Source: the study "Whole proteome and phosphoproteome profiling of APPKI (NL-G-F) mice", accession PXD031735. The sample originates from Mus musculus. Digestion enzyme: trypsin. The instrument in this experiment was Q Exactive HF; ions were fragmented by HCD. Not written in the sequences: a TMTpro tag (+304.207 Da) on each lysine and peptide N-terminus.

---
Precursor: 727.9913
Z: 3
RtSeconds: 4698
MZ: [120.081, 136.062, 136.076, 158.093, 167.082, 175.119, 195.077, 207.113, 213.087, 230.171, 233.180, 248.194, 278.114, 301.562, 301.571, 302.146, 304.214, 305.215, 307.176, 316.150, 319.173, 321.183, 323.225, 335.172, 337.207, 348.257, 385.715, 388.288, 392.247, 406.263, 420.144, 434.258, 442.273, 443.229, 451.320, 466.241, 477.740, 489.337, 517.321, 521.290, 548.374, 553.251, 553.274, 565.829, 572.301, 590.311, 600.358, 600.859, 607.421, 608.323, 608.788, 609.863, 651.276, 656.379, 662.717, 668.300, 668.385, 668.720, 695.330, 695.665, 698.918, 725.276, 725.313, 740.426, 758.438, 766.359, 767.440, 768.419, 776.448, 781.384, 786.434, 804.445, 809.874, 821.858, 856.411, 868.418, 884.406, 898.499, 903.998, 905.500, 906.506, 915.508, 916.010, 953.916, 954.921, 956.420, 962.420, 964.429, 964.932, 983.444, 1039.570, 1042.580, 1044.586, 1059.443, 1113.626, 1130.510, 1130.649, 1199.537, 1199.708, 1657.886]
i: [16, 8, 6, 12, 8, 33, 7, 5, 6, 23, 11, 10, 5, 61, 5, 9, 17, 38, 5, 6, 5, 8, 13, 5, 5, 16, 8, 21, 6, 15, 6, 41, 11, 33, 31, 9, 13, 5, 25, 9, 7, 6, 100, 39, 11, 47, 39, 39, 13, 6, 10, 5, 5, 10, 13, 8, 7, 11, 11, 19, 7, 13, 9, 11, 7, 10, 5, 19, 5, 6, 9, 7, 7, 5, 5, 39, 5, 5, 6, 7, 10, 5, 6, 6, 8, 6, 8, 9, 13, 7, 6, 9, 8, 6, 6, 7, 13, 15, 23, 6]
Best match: HGRDDS[+79.9663]FDSLDSFGSR
Match confidence: very high
PTMs: phosphorylation on S6
Molecular formula: C82[13C]7H134N25[15N]2O35P
Calculated monoisotopic mass: 2180.9449 Da
Mass error: +3.3 ppm
Intensity explained: 32%
Cleavages seen: 12 of 15
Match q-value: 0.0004
From protein: LIM and calponin homology domains-containing protein 1 (Limch1, Q3UH68)
Protein positions: 196-211
Organism: Mus musculus
Precursor neutral mass: 2180.952 Da
Annotation: 175.119 [y1 +R]; 319.173 [y3 +GS]; 466.241 [y4 +F]; 553.274 [y5 +S]; 668.300 [y6 +D]; 781.384 [y7 +L]; 868.418 [y8 +S]; 983.444 [y9 +D]; 1130.510 [y10 +F]; 442.273 [b1 +H]; 385.715 [b4^2 +GRD]; 443.229 [b5^2 +D]; 158.093 [y1-NH3]; 302.146 [y3-NH3]; 651.276 [y6-NH3]; 821.858 [y15-H3PO4^2]; 477.740 [b6-H3PO4^2]; 608.788 [b8-H3PO4^2]; 766.359 [b11-H3PO4^2]; 809.874 [b12-H3PO4^2]; 695.330 [precursor-H3PO4^3]; 316.150 [internal-DSL]; 120.081 [immonium F]; 305.215 [cleaved tag]; 695.665 [precursor-H3PO4^3 M+1]